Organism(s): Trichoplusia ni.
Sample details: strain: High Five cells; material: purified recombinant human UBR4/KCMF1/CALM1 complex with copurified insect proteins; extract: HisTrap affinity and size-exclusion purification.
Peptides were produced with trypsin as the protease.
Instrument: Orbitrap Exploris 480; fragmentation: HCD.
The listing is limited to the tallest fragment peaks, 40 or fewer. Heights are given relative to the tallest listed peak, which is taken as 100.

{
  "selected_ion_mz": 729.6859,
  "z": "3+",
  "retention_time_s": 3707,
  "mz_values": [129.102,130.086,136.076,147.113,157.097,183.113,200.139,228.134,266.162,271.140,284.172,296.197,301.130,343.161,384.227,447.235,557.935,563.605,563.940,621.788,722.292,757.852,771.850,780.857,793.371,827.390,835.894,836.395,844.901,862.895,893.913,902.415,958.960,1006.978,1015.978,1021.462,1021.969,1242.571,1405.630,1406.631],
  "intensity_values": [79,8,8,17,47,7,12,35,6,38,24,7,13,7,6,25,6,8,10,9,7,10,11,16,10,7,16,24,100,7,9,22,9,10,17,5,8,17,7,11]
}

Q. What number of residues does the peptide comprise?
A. It has 17 residues.

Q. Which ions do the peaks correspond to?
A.
a1: 129.10
y1-NH3: 130.09
Y immonium: 136.08
y1: 147.11
b1: 157.10
int. NI-CO: 200.14
int. NI: 228.13
y2-H2O: 266.16
b2: 271.14
y2: 284.17
int. YH: 301.13
int. NID: 343.16
b3: 384.23
y3: 447.24
y5: 722.29
y13-H2O²⁺: 835.89
y13-NH3²⁺: 836.40
y13²⁺: 844.90
y14²⁺: 902.42
y15²⁺: 958.96
y16-H2O²⁺: 1006.98
y16²⁺: 1015.98

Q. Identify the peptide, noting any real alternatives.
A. (carb)-LNIDPQARHTYIC(cam)DYHK
Confidence: 90%

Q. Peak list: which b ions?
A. b1, b2 and b3.

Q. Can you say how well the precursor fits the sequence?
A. Calculation gives m/z 729.6849, hence an error of +1.4 ppm.